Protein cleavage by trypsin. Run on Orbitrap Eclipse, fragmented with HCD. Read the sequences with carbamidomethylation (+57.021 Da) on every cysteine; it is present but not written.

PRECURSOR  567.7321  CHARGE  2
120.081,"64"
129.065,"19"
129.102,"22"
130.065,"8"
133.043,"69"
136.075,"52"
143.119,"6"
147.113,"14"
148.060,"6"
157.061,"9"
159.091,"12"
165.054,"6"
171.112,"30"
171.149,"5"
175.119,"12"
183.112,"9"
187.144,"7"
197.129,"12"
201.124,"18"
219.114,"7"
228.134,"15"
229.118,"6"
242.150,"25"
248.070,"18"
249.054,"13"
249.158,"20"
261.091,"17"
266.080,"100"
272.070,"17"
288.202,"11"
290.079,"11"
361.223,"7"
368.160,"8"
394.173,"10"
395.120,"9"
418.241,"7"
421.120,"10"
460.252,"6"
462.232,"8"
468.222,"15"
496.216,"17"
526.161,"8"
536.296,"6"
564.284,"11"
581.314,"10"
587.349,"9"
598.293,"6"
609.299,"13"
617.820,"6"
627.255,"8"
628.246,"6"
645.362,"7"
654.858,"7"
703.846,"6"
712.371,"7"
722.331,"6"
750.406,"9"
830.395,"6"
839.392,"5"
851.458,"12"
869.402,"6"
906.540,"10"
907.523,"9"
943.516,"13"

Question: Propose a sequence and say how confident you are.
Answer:
- IGAFGYMECS (0.99)

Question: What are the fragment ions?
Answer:
266.080: y2
395.120: y3
526.161: y4
171.112: b2
242.150: b3
609.299: b6
248.070: y2-H2O
722.331: b7-H2O
143.119: a2
368.160: internal FGY
421.120: internal MEC
120.081: F immonium
133.043: C(cam) immonium
136.075: Y immonium

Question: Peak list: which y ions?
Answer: y2, y3 and y4.

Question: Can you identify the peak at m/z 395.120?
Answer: Peak m/z 395.120 -> y3: the last 3 residues (ECS), charge 1+.

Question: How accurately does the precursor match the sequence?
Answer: The computed m/z is 567.7334; the error is therefore -2.2 ppm.